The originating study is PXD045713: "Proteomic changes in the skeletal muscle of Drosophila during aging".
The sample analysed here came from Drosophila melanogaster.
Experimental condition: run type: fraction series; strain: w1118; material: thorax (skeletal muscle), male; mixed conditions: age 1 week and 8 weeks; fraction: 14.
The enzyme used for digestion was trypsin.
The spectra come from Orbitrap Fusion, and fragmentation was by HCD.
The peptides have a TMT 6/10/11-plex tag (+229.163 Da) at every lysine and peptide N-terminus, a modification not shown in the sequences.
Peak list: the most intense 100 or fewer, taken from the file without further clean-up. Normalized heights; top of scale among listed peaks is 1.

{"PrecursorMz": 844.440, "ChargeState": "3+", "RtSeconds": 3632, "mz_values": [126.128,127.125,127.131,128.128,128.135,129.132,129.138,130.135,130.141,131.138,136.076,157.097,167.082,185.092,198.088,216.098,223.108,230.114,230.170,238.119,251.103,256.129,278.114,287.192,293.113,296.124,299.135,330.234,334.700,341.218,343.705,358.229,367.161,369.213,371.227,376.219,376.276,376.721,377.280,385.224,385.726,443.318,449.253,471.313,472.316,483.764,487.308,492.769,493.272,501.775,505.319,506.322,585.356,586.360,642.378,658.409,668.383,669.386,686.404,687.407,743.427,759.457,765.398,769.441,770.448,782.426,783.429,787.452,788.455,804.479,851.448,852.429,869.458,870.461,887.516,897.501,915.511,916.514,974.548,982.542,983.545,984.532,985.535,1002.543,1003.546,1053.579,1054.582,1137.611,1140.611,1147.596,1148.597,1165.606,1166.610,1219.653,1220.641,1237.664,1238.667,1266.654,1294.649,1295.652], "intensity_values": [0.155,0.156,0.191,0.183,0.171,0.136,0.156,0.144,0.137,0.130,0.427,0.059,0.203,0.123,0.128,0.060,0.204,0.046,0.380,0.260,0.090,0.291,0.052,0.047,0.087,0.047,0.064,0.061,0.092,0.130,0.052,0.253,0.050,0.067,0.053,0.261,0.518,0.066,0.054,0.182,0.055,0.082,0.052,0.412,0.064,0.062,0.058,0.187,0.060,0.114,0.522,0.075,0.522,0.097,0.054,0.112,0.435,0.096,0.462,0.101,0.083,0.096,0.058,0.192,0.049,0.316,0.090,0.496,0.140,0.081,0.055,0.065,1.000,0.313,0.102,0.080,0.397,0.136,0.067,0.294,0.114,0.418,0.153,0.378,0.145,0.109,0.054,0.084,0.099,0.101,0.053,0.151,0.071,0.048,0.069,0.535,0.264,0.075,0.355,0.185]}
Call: GAINTTQSYEPSAISNYEK
P(correct): 99%
Modifications: only the fixed ones
Elemental formula: C105[13C]8H177N25[15N]2O38
Monoisotopic mass: 2530.2957 Da
Share of listed intensity explained: 89%
Bonds covered: 18 of 18
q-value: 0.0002
Observed mass: 2530.298 Da
Residues whose order the peaks leave open: none
Explained peaks: reporter ion = 126.128, reporter ion = 127.125, reporter ion = 127.131, reporter ion = 128.128, reporter ion = 128.135, reporter ion = 129.132, reporter ion = 129.138, reporter ion = 130.135, reporter ion = 130.141, reporter ion = 131.138, immonium Y = 136.076, internal PS-CO = 157.097, internal PS-H2O = 167.082, internal PS = 185.092, internal NT-H2O = 198.088, internal NT = 216.098, internal SY-CO = 223.108, internal TQ = 230.114, tag ion = 230.170, internal PSA-H2O = 238.119, internal SY = 251.103, internal PSA = 256.129, internal NY = 278.114, b_1 = 287.192, internal YE = 293.113, a_2 = 330.234, b_2 = 358.229, internal PSAI = 369.213, y_1 = 376.276, y_1+i = 377.280, a_3 = 443.318, b_3 = 471.313, b_3+i = 472.316, y_2-H2O = 487.308, y_2 = 505.319, y_2+i = 506.322, b_4 = 585.356, b_4+i = 586.360, a_5 = 658.409, y_3 = 668.383, y_3+i = 669.386, b_5 = 686.404, b_5+i = 687.407, a_6 = 759.457, b_6-H2O = 769.441, b_6-H2O+i = 770.448, y_4 = 782.426, y_4+i = 783.429, b_6 = 787.452, b_6+i = 788.455, y_5-H2O = 851.448, y_5-NH3 = 852.429, y_5 = 869.458, y_5+i = 870.461, a_7 = 887.516, b_7-H2O = 897.501, b_7 = 915.511, b_7+i = 916.514, a_8 = 974.548, y_6 = 982.542, y_6+i = 983.545, b_8-H2O = 984.532, b_8-H2O+i = 985.535, b_8 = 1002.543, b_8+i = 1003.546, y_7 = 1053.579, y_7+i = 1054.582, a_9 = 1137.611, y_8 = 1140.611, b_9-H2O = 1147.596, b_9-H2O+i = 1148.597, b_9 = 1165.606, b_9+i = 1166.610, y_9-H2O = 1219.653, y_9-NH3 = 1220.641, y_9 = 1237.664, y_9+i = 1238.667, a_10 = 1266.654, b_10 = 1294.649, b_10+i = 1295.652